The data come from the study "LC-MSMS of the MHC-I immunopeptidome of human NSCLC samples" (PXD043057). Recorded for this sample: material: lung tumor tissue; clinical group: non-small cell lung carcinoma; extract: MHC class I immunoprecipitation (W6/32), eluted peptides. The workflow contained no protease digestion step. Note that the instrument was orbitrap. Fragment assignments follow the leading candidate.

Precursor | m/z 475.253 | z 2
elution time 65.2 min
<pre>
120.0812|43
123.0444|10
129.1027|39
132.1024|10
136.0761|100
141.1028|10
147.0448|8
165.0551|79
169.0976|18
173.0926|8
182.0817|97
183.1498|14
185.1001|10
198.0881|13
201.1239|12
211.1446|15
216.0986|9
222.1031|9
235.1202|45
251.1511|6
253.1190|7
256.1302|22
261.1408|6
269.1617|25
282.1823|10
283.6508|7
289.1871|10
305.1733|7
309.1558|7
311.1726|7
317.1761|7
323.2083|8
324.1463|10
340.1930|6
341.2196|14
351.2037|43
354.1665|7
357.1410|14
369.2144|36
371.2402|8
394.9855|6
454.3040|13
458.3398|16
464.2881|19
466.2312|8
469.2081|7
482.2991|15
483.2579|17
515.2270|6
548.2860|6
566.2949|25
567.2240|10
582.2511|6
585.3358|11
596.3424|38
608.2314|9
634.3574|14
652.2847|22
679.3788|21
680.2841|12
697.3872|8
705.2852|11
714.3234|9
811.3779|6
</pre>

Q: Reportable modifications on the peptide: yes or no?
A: No modifications to list.

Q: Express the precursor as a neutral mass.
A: Result 948.491 Da; calc: (m/z − 1.00728) × 2.

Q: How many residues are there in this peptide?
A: Its length is 9 residues.

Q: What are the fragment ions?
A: 182.08 y1; 253.12 y2; 354.17 y3; 211.14 b2; 282.18 b3; 369.21 b4; 482.30 b5; 596.34 b6; 697.39 b7; 351.20 b4-H2O; 464.29 b5-H2O; 679.38 b7-H2O; 183.15 a2; 341.22 a4; 454.30 a5; 256.13 internal PAS; 483.26 internal PASIN; 136.08 imm(Y)

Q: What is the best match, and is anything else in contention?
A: {"LPASINTAY": "98%"}

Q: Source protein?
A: Matrix metalloproteinase-14 (MMP14, P50281), residues 364 to 372.

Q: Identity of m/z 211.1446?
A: The ion b2 accounts for m/z 211.1446: the first 2 residues (LP), charge 1+.

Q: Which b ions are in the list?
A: b2, b3, b4, b5, b6 and b7.